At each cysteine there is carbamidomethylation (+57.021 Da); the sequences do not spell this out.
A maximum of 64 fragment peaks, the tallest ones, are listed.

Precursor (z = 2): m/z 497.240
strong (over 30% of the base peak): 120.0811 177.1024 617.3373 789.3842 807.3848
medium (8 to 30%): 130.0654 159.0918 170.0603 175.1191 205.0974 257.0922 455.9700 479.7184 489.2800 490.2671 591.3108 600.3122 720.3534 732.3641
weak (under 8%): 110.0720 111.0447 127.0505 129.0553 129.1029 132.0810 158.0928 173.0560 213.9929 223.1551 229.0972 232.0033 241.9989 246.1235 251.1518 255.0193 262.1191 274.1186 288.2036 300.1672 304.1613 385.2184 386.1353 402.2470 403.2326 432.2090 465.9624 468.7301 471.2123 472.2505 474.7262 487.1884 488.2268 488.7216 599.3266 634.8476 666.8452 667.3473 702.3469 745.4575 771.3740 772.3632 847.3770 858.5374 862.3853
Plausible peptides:
1) GFGDQSNLR: high, 99%
Elemental formula: C41H64N14O15
Monoisotopic mass: 992.4676 Da
Bonds covered: 8 of 8
Neutral mass: 992.465 Da
Residues the ladder does not order: none
Interpreted peaks: 120.0811 is imm. F; 158.0928 is y1-NH3; 173.0560 is internal GD; 175.1191 is y1; 177.1024 is a2; 205.0974 is b2; 262.1191 is b3; 288.2036 is y2; 300.1672 is y5-H2O++; 385.2184 is y3-NH3; 402.2470 is y3; 468.7301 is y8++; 472.2505 is y4-NH3; 489.2800 is y4; 599.3266 is y5-H2O; 600.3122 is y5-NH3; 617.3373 is y5; 732.3641 is y6; 771.3740 is y7-H2O; 772.3632 is y7-NH3; 789.3842 is y7

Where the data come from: Species sampled: Homo sapiens. Ion dissociation was performed by HCD.